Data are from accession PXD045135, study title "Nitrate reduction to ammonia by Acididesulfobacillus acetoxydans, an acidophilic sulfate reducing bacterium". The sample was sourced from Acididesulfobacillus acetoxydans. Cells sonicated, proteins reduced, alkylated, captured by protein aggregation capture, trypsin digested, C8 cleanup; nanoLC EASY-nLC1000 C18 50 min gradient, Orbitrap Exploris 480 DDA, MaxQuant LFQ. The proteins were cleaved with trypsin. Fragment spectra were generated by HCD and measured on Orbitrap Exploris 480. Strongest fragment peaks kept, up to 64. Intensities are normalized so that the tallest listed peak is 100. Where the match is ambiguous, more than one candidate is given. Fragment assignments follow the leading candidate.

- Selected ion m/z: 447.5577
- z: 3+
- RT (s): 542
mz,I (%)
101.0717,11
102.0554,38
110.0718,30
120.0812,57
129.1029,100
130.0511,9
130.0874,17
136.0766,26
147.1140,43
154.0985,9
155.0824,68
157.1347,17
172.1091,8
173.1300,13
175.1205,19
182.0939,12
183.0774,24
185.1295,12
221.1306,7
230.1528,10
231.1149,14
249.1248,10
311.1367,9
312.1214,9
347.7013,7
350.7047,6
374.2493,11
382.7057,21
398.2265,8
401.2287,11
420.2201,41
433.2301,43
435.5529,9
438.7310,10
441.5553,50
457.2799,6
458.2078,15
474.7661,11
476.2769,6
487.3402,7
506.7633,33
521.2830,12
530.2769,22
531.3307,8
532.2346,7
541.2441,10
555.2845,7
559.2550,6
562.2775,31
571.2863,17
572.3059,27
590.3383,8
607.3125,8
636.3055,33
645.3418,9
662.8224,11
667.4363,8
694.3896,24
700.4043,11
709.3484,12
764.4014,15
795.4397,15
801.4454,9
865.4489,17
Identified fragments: 147.1140 -> y1 +K | 374.2493 -> y3 +NL | 521.2830 -> y4 +M[Oxidation] | 636.3055 -> y5 +D | 764.4014 -> y6 +K | 382.7057 -> y6^2 | 865.4489 -> y7 +T | 433.2301 -> y7^2 | 506.7633 -> y8^2 +F | 571.2863 -> y9^2 +E | 541.2441 -> b9^2 | 129.1029 -> y1-H2O | 130.0874 -> y1-NH3 | 457.2799 -> y4-CH4SO | 572.3059 -> y5-CH4SO | 700.4043 -> y6-CH4SO | 350.7047 -> y6-CH4SO^2 | 401.2287 -> y7-CH4SO^2 | 474.7661 -> y8-CH4SO^2 | 562.2775 -> y9-H2O^2 | 182.0939 -> b2-H2O | 183.0774 -> b2-NH3 | 311.1367 -> b3-H2O | 312.1214 -> b3-NH3 | 458.2078 -> b4-H2O | 559.2550 -> b5-H2O | 532.2346 -> b9-H2O^2 | 101.0717 -> a1 | 172.1091 -> a2 | 441.5553 -> parent-H2O^3 | 221.1306 -> int. FT-CO | 230.1528 -> int. TK | 231.1149 -> int. FT-H2O | 249.1248 -> int. FT | 102.0554 -> immonium E | 120.0812 -> immonium F
Best match: QAEFTKDM[Oxidation]NLK [confident, 99%]
Formula: C57H93N15O20S | Matched intensity: 64% | Backbone bonds with an ion: 9 of 10 | Protein match: Flotillin, C-terminal domain protein (DEACI_0823, A0A8S0WWC2) | Position in protein: 244-254